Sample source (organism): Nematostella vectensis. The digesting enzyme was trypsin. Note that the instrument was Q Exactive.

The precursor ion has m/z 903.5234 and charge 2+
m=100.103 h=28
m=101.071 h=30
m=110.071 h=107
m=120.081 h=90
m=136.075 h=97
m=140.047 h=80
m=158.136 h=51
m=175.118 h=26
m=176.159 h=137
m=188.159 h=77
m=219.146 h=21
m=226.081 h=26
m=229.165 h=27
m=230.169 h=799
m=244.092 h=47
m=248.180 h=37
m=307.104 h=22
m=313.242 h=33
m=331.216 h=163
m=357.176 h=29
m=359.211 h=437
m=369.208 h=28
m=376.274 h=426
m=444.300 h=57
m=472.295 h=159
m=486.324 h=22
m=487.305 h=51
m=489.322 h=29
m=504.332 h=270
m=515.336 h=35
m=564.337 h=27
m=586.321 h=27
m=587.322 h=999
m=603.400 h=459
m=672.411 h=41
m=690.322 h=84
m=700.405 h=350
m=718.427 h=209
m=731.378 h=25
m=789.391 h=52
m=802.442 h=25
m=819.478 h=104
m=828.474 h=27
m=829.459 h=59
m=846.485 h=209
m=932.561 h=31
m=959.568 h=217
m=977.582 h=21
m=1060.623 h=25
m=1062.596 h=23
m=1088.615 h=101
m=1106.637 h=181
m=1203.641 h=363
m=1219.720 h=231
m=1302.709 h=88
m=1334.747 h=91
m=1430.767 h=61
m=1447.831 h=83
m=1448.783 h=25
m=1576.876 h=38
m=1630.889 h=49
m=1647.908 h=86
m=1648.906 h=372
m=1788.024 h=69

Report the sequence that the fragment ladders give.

For precursor m/z 903.5234 and charge 2+: neutral mass 1805.032 Da.

Take water plus a proton (19.018) as the start and read the y series from the C-terminus:
y1 376.274: +357.256 = K(+229.16)
y2 504.332: +128.058 = Q
y3 603.400: +99.068 = V
y4 718.427: +115.027 = D
y5 846.485: +128.058 = Q
y6 959.568: +113.083 = L/I
y7 1106.637: +147.069 = F
y8 1219.720: +113.083 = L/I
y9 1334.747: +115.027 = D
y10 1447.831: +113.084 = L/I
From the final y ion to the full peptide (MH+): 358.21 = E with the terminal +229.16

b ladder (N-terminus first), start = proton (1.007):
b1 359.211: +358.204 = E with the terminal +229.16
b2 472.295: +113.084 = L/I
b3 587.322: +115.027 = D
b4 700.405: +113.083 = L/I
b(n) 1088.615: +388.210 = unidentified residues
b(n) 1203.641: +115.026 = D
b(n) 1302.709: +99.068 = V
b(n) 1430.767: +128.058 = Q
Beyond the last b ion, up to the whole peptide (MH+, less water): 357.26 = K(+229.16)

The match is the peptide (+229.16)-ELDLFLQDVQK(+229.16). Its calculated mass is 1805.034 Da. Telling L from I takes more than these masses.

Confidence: high
Peak labels: imm(Q) at 101.071, imm(F) at 120.081, cleaved tag at 230.169, internal QD at 244.092, a1+ at 331.216, internal LQD at 357.176, b1+ at 359.211, y1+ at 376.274, a2+ at 444.300, b2+ at 472.295, y2-H2O+ at 486.324, y2-NH3+ at 487.305, y2+ at 504.332, b3+ at 587.322, y3+ at 603.400, a4+ at 672.411, b4+ at 700.405, y4+ at 718.427, y5-H2O+ at 828.474, b5-H2O+ at 829.459, y5+ at 846.485, y6+ at 959.568, a7+ at 1060.623, b7+ at 1088.615, y7+ at 1106.637, b8+ at 1203.641, y8+ at 1219.720, b9+ at 1302.709, y9+ at 1334.747, b10+ at 1430.767, y10+ at 1447.831